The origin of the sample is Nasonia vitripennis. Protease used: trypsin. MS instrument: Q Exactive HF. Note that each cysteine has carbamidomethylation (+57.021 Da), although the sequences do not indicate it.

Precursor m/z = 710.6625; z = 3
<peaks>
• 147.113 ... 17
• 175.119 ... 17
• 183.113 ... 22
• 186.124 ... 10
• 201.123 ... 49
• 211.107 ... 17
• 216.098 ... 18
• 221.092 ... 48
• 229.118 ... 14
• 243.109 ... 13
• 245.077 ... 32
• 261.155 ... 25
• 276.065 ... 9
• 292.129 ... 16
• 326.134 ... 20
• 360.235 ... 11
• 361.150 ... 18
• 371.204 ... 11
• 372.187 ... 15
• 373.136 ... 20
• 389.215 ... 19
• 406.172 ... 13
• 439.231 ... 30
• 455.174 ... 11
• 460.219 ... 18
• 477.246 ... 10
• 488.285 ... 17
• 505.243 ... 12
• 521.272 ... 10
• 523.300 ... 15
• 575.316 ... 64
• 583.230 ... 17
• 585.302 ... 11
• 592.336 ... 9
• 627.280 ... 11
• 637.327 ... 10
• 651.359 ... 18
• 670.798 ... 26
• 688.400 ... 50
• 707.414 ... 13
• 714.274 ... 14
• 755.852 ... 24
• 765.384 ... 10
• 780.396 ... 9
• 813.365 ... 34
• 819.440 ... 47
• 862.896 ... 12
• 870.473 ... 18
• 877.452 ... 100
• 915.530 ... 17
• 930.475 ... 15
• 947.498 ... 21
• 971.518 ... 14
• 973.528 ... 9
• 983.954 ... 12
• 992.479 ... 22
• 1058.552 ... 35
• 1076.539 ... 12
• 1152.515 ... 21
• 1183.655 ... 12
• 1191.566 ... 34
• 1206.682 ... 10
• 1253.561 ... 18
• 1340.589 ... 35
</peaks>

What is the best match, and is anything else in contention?
#1 YGANVDGISTCDPEQYGKR 0.90

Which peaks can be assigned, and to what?
m/z 175.119: y1
m/z 221.092: b2
m/z 243.109: int GAN
m/z 292.129: b3
m/z 360.235: y3
m/z 406.172: b4
m/z 439.231: y7(2+)
m/z 477.246: a5
m/z 505.243: b5
m/z 523.300: y4
m/z 627.280: y10(2+)
m/z 651.359: y5
m/z 670.798: y11(2+)
m/z 755.852: y13(2+)
m/z 780.396: y6
m/z 813.365: y14(2+)
m/z 862.896: y15(2+)
m/z 877.452: y7
m/z 983.954: y18(2+)
m/z 992.479: y8
m/z 1152.515: y9
m/z 1253.561: y10
m/z 1340.589: y11